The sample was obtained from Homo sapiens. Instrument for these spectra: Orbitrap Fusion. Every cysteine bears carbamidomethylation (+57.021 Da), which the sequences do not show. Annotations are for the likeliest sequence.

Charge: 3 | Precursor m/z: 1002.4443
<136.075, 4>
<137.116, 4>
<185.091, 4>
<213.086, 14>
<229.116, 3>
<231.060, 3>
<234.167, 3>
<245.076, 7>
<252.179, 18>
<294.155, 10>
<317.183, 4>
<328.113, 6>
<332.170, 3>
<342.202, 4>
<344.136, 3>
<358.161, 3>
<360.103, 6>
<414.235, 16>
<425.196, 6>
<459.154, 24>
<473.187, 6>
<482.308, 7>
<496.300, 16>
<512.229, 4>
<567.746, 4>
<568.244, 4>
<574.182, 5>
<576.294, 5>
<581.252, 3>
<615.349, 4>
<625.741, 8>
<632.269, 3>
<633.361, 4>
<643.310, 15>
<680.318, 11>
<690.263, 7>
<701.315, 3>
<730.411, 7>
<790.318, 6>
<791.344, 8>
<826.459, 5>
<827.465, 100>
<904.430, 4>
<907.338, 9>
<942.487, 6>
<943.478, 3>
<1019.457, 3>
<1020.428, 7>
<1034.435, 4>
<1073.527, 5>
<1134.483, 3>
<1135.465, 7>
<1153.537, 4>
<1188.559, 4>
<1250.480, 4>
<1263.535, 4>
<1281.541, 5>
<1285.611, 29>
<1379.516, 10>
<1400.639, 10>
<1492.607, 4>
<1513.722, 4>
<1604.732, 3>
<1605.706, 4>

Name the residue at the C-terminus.
K (lysine).

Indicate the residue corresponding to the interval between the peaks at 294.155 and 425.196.
Gap: 131.041 | Match: methionine (M) | Residue mass: 131.040

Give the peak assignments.
252.179: y2 +PK(+8.01)
496.300: y4 +PF
633.361: y5 +H
317.183: y5(2+)
730.411: y6 +P
827.465: y7 +P
414.235: y7(2+)
942.487: y8 +D
1073.527: y9 +M
1188.559: y10 +D
1285.611: y11 +P
643.310: y11(2+)
1400.639: y12 +D
1513.722: y13 +L
294.155: b3 +VGH
425.196: b4 +M
512.229: b5 +S
907.338: b8 +S(+79.97)VE
1020.428: b9 +L
1250.480: b11 +DD
625.741: b11(2+)
1379.516: b12 +E
690.263: b12(2+)
1492.607: b13 +L
137.116: y1-H2O
234.167: y2-H2O
581.252: b6-H3PO4
680.318: b7-H3PO4
1281.541: b12-H3PO4
185.091: int(DP-CO)
213.086: int(DP)
229.116: int(VE)
231.060: int(DD)
245.076: int(DE)
328.113: int(DPD)
332.170: int(PPH)
342.202: int(VEL)
358.161: int(ELD)
360.103: int(DDE)
459.154: int(DPDM)
473.187: int(ELDD)
576.294: int(PPHPF)
943.478: y8+i

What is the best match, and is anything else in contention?
VGHMSS(+79.97)VELDDELLDPDMDPPHPFPK(+8.01) [strong, 85%]; alternatively VGHMS(+79.97)SVELDDELLDPDMDPPHPFPK(+8.01) [very weak, 15%]
These differ only in where the modification sits.

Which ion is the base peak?
The identity of the m/z 827.465 peak is y7: the last 7 residues (PPHPFPK), charge 1+.